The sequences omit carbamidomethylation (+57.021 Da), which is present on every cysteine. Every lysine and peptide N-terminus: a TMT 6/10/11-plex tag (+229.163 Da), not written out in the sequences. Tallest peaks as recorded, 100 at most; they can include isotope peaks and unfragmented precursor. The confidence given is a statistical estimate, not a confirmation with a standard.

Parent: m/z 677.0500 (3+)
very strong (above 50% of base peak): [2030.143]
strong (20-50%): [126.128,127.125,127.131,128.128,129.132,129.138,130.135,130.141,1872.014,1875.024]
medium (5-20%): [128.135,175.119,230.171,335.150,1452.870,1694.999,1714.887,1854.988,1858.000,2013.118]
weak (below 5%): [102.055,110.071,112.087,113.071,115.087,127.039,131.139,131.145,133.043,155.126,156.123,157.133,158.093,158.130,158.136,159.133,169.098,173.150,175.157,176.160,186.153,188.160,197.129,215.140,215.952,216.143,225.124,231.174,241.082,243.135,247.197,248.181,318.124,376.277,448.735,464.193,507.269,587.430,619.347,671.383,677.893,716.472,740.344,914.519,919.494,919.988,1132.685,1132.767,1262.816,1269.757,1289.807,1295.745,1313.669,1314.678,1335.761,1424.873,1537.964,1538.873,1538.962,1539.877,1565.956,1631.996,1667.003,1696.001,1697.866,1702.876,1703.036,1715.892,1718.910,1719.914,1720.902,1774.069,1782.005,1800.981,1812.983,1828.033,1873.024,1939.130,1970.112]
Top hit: KESKEYLECR - 0.99
PTMs: only the fixed ones
Precursor mass error: -0.0 ppm
Intensity explained: 51%
Bonds covered: 7 of 9
Taxon: Homo sapiens
Observed mass: 2028.128 Da
Fragment ions: 102.055 = imm. E, 112.087 = imm. R-NH3, 126.128 = reporter ion, 127.125 = reporter ion, 127.131 = reporter ion, 128.128 = reporter ion, 128.135 = reporter ion, 129.132 = reporter ion, 129.138 = reporter ion, 130.135 = reporter ion, 130.141 = reporter ion, 131.139 = reporter ion, 131.145 = reporter ion, 133.043 = imm. C(cam), 158.093 = y1-NH3, 175.119 = y1, 230.171 = cleaved tag, 231.174 = cleaved tag M+1, 318.124 = y2-NH3, 335.150 = y2, 464.193 = y3, 587.430 = b1, 671.383 = prec-NH3+++, 716.472 = b2, 740.344 = y5, 1289.807 = b5, 1313.669 = y8, 1424.873 = a6, 1452.870 = b6, 1537.964 = a7, 1538.962 = a7 M+1, 1565.956 = b7, 1667.003 = a8, 1694.999 = b8, 1696.001 = b8 M+1

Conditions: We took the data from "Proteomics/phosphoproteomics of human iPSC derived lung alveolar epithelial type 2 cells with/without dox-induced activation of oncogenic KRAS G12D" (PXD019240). The sample analysed here came from Homo sapiens. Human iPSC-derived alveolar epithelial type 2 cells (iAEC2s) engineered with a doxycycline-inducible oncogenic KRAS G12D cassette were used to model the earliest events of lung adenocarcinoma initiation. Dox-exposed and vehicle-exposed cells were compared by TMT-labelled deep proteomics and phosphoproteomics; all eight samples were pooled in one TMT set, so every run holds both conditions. Conditions of this sample: strain: iPSC line with NKX2-1 GFP and SFTPC tdTomato reporters; material: iPSC-derived alveolar epithelial type 2 cells; genotype: doxycycline-inducible KRAS G12D in AAVS1; extract: whole proteome; tmt mix: doxycycline vs vehicle. The protein sample was treated with trypsin for digestion. The mass spectrometer used for acquisition was Q Exactive HF-X. Note that fragments of known charge are reported as if singly charged.